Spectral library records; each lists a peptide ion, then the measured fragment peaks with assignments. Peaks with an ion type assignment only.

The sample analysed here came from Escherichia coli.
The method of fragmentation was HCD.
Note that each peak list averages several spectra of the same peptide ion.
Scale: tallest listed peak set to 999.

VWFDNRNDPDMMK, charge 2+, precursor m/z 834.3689
104.0530 90 Imm-M
120.0811 141 Imm-F
129.1024 320 y1-H2O
130.0864 214 y1-NH3
147.1130 415 y1
159.0917 116 Imm-W
258.1602 219 a2
278.1536 279 y2
286.1554 289 b2
344.1270 167 int. PDM
409.1936 275 y3
560.7462 76 y9²⁺
621.2738 858 y5
630.2759 102 b10²⁺
691.7936 89 y11²⁺
784.8311 97 y12²⁺
1047.4639 999 b8
1120.4821 80 y9
1235.5123 68 y10
1259.5457 289 b10
1382.5686 125 y11
1390.5792 117 b11
Match confidence: firm

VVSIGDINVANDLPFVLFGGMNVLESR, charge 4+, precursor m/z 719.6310
199.1450 270 b2
201.1243 108 int. SI
211.1450 69 int. LP
213.1607 51 int. VL
214.1196 59 int. NV
217.1347 321 int. PF-CO
228.1352 73 int. IN
230.0780 86 int. ND
233.1658 73 int. LF-CO
245.1305 493 int. PF
261.1607 47 int. LF
262.1210 48 int. FGG
262.1516 320 y2
268.1665 122 b3-H2O
286.1771 92 b3
301.1156 140 int. AND
344.1988 391 int. PFV
373.1750 87 int. SIGD
381.2522 71 b4-H2O
391.1938 215 y3
486.2618 46 y4-H2O
504.2798 479 y4
553.2999 51 b6-H2O
571.3115 123 b6
603.3490 145 y5
666.3827 85 b7-H2O
684.3978 76 b7
700.3703 75 y6-NH3
717.3919 313 y6
780.4283 89 b8-H2O
783.4140 64 y14²⁺
798.4385 199 b8
848.4329 111 y7
897.5063 117 b9
905.4532 312 y8
945.4574 72 y9-NH3
962.4757 999 y9
1092.5247 50 y10-NH3
1109.5448 697 y10
1197.6157 121 b12
1222.6293 388 y11
1310.6995 87 b13
1321.6973 124 y12
1565.8214 148 y14
Match confidence: firm

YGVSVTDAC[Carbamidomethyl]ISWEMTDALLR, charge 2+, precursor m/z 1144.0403
175.1189 200 y1
221.0920 209 b2
226.1182 59 int. GVS-H2O
244.1290 69 int. GVS
288.2026 91 y2
320.1605 136 b3
343.1970 40 int. GVSV
389.1819 464 b4-H2O
401.2867 68 y3
403.1860 45 int. SVTD
407.1936 171 b4
472.3244 299 y4
478.2672 95 a5
488.2506 110 b5-H2O
506.2625 58 b5
587.3504 89 y5
589.2965 55 b6-H2O
688.4003 139 y6
704.3241 46 b7-H2O
722.3337 74 b7
775.3608 81 b8-H2O
793.3741 61 b8
819.4404 257 y7
935.3921 45 b9-H2O
948.4820 322 y8
1134.5618 348 y9
1221.5939 999 y10
1334.6772 390 y11
1494.7085 525 y12
1565.7461 362 y13
1680.7761 377 y14
1781.8209 755 y15
1880.8955 119 y16
1967.9241 106 y17
Match confidence: firm

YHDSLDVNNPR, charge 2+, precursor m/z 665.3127
110.0714 835 Imm-H
112.0870 64 Imm-R-NH3
136.0758 422 Imm-Y
158.0924 59 y1-NH3
175.1190 200 y1
201.1234 54 int. SL
253.0932 370 int. HD
255.1454 236 y2-NH3
272.1718 210 y2
273.1347 420 a2
301.1294 999 b2
340.1249 57 int. HDS
369.1878 100 y3-NH3
386.2144 57 y3
398.1449 62 b3-H2O
416.1563 216 b3
431.1773 79 int. DSLD
483.2309 49 y4-NH3
500.2577 98 y4
503.1884 46 b4
574.7765 54 y10-H2O²⁺
583.7815 237 y10²⁺
599.3263 436 y5
714.3541 237 y6
827.4396 159 y7
914.4704 565 y8
1011.4857 59 y9-H2O
1012.4744 75 y9-NH3
1029.4957 993 y9
Match confidence: firm